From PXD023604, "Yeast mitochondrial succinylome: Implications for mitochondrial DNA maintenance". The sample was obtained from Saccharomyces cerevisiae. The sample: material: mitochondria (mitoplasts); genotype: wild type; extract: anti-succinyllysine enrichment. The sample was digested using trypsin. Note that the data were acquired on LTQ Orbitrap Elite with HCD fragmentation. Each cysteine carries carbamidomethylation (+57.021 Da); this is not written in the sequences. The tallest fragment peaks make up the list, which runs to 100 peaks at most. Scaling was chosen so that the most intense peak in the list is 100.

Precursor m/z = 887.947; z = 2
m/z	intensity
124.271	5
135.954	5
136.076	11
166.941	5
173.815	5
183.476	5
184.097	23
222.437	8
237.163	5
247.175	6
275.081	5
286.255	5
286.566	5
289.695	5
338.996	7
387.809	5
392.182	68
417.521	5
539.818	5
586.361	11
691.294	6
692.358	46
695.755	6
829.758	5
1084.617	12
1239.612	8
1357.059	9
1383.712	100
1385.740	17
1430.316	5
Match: YK[+100.0160]PSDPTTAQPQTLK - uncertain, 40%
Interpreted peaks:
* 136.076 = imm. Y
* 392.182 = b2
* 586.361 = y5
* 691.294 = b5
* 692.358 = y13++
* 1383.712 = y13